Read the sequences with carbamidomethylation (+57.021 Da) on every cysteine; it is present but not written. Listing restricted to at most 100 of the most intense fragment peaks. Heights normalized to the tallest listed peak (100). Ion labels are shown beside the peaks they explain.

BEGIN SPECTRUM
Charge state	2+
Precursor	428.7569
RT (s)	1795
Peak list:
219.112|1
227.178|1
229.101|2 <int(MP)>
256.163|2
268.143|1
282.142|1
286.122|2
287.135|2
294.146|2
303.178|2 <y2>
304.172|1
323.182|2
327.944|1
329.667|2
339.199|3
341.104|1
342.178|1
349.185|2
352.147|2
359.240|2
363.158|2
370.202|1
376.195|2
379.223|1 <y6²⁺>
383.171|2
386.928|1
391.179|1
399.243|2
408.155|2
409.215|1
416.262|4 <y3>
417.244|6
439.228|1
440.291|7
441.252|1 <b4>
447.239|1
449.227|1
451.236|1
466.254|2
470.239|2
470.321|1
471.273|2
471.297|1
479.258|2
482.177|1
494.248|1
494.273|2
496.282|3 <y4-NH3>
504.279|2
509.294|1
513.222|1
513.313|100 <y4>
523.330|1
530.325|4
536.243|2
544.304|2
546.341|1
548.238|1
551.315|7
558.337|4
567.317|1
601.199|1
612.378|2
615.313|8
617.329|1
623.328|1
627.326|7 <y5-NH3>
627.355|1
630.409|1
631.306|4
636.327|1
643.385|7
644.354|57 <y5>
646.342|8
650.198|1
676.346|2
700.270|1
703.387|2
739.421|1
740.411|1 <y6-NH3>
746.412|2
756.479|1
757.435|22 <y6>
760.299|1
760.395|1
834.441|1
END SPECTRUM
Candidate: VLMPLQR (0.65); else VLMPIQR (0.35)
The I/L forms fit the peaks equally well.
Observed mass: 855.499 Da

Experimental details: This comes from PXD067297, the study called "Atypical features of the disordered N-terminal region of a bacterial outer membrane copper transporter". This one is from Caulobacter vibrioides NA1000. Recorded for this sample: strain: NA1000; medium: PYE. Protease for the digest: trypsin. Acquisition was done on timsTOF Pro.